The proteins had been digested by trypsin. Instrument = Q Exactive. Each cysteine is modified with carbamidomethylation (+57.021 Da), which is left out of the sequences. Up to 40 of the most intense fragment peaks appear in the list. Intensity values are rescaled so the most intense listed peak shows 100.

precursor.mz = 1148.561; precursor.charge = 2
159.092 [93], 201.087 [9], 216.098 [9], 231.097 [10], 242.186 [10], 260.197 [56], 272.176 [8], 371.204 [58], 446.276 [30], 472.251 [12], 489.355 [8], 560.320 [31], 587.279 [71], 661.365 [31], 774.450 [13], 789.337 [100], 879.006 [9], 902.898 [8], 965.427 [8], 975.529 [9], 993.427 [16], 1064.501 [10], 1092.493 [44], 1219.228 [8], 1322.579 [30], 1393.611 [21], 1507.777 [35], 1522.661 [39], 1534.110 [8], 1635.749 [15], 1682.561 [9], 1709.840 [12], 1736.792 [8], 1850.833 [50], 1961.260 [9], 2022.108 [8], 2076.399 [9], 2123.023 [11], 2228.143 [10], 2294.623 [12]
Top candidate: RVDTDSDGFVTEAELTNWIK
Posterior probability: 99%
Modified residues: none
Formula: C100H154N26O36
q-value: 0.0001
Measured neutral mass: 2295.107 Da
Residues whose order the peaks leave open: R1-D3, S6-D7, G8-F9, T11-E12, I19-K20
Fragment annotation: 260.20 [y2], 446.28 [y3], 560.32 [y4], 661.37 [y5], 774.45 [y6], 1507.78 [y13], 1709.84 [y15], 371.20 [b3], 472.25 [b4], 587.28 [b5], 789.34 [b7], 993.43 [b9], 1092.49 [b10], 1322.58 [b12], 1393.61 [b13], 1522.66 [b14], 1635.75 [b15], 1736.79 [b16], 1850.83 [b17], 242.19 [y2-H2O], 965.43 [a9], 1064.50 [a10], 201.09 [int. EA], 216.10 [int. TN], 231.10 [int. TE], 159.09 [immonium W]